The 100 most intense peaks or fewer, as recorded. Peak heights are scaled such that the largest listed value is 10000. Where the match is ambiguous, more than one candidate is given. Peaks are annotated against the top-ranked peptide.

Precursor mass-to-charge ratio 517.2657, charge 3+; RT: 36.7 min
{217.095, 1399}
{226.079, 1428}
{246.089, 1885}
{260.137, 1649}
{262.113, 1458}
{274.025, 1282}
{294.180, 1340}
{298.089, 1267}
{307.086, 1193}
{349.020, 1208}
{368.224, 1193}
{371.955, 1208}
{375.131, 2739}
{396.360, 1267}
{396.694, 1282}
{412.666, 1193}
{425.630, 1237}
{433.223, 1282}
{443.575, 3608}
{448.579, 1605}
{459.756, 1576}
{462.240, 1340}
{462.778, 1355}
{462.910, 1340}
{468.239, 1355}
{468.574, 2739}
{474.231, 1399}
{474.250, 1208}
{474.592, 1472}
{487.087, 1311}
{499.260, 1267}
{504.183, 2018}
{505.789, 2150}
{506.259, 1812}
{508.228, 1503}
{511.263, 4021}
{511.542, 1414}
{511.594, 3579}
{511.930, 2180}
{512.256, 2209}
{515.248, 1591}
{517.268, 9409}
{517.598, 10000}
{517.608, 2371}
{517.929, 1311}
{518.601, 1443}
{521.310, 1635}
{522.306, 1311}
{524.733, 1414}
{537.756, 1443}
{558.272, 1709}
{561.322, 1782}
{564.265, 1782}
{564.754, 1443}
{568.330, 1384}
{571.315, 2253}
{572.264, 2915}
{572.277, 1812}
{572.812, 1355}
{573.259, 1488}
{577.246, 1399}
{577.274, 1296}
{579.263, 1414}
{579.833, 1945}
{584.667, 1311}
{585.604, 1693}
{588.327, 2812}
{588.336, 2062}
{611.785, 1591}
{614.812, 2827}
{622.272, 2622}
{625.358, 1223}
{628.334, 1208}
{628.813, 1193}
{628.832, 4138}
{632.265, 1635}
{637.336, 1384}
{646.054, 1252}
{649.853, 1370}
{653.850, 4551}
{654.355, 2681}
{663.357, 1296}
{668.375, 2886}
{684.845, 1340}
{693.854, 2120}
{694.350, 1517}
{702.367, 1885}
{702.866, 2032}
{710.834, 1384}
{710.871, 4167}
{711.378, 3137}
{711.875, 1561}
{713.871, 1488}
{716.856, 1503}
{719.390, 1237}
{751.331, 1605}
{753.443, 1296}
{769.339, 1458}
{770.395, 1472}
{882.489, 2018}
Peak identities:
y2 +KF: 294.180
y4 +NL: 521.310
y5 +F: 668.375
y7^2 +HL: 459.756
y9^2 +EK: 588.336
y10^2 +M: 653.850
y11^2 +N: 710.871
y11^3: 474.250
b3 +(ac)-SNM: 375.131
b4 +E: 504.183
b5 +K: 632.265
b6 +H: 769.339
b8^2 +LF: 515.248
b9^2 +N: 572.264
b10^2 +L: 628.813
y11-NH3^2: 702.367
b2-H2O: 226.079
b6-H2O: 751.331
p-H2O^3: 511.263
p^3: 517.268
p-H2O^3 isotope: 511.594
p-H2O^3 2nd isotope: 511.930
p^3 isotope: 517.598
p^3 2nd isotope: 517.929
y10^2 isotope: 654.355
y11-NH3^2 isotope: 702.866
y11^2 isotope: 711.378
y11^2 2nd isotope: 711.875
Sequence: (ac)-SNMEKHLFNLKF
Assignment confidence: 99%
Chemical formula: C71H108N18O19S
Mass error: -0.4 ppm
Observed mass: 1548.775 Da
Residues the ladder does not order: K11-F12

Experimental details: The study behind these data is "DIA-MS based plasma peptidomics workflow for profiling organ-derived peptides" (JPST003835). The sample under study is from Mus musculus. Sample conditions: material: muscle; extract: endogenous peptide extract. Was there a digestion step? No, the peptides were measured without protease treatment. The measurements were made on timsTOF HT.